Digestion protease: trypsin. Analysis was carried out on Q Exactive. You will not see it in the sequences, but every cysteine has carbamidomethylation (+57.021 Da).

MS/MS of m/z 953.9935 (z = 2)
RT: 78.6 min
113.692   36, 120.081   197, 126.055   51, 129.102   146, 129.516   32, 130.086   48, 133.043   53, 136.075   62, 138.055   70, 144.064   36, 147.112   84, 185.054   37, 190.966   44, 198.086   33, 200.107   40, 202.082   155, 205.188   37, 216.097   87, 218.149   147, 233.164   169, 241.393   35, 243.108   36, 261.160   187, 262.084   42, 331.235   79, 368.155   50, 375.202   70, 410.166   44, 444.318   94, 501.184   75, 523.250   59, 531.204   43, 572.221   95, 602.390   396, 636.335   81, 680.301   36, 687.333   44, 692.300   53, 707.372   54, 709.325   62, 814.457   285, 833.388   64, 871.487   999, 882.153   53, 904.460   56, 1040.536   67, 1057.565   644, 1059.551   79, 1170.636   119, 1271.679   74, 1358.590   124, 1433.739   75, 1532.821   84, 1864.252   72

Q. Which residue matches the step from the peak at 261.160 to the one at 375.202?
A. The peaks are 114.042 apart, matching asparagine (N) with residue mass 114.043.

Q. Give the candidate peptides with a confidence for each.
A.
* LFNTCTIWGPDGTLIAK, 0.99

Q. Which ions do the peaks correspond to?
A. 120.08: imm. F | 129.10: y1-H2O | 130.09: y1-NH3 | 133.04: imm. C(cam) | 147.11: y1 | 198.09: NT-H2O internal | 216.10: NT internal | 218.15: y2 | 233.16: a2 | 261.16: b2 | 262.08: TC internal | 331.24: y3 | 375.20: b3 | 444.32: y4 | 602.39: y6 | 707.37: y13-H2O 2+ | 814.46: y8 | 833.39: b7-NH3 | 871.49: y9 | 1040.54: y10-NH3 | 1057.57: y10 | 1170.64: y11 | 1271.68: y12

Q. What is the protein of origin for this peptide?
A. omega-amidase (LOC551760, A0A7M7R820), residues 394 to 410.

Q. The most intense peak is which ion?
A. You are looking at y9 at m/z 871.487, which corresponds to the last 9 residues (GPDGTLIAK), charge 1+.